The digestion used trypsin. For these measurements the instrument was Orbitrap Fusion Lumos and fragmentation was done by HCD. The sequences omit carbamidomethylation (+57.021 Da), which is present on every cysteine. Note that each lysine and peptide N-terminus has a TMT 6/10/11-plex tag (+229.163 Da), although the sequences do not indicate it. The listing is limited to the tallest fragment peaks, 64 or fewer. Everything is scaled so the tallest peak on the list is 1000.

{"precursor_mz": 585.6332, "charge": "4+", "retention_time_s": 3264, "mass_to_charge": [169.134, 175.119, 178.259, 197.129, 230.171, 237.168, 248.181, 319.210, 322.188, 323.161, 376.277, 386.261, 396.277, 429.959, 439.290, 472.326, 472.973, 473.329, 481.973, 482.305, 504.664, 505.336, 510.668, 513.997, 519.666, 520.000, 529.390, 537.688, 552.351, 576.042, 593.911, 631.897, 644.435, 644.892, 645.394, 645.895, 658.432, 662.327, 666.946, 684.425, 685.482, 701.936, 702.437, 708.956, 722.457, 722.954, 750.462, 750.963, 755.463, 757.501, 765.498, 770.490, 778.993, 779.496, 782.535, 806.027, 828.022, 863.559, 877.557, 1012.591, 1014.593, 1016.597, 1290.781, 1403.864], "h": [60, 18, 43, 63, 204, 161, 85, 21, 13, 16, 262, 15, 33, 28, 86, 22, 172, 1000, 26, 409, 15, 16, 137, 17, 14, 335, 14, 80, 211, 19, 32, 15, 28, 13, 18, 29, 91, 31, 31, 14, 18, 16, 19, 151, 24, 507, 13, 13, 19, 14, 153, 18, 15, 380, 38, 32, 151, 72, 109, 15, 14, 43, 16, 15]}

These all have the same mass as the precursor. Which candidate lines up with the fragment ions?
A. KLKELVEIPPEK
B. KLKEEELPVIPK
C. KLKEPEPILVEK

Candidate B: KLKEEELPVIPK.

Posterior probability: 0.99
Explained peaks: y1 at 376.277 | y2 at 473.329 | y2(2+) at 237.168 | y4 at 685.482 | y5 at 782.535 | b3(2+) at 529.390 | b4(2+) at 593.911 | b4(3+) at 396.277 | b5(2+) at 658.432 | b5(3+) at 439.290 | b6(2+) at 722.954 | b6(3+) at 482.305 | b7(2+) at 779.496 | b7(3+) at 520.000 | b8(2+) at 828.022 | b8(3+) at 552.351 | b9(2+) at 877.557 | b7-H2O(2+) at 770.490 | int. PV-CO at 169.134 | int. PV at 197.129 | whole tag at 230.171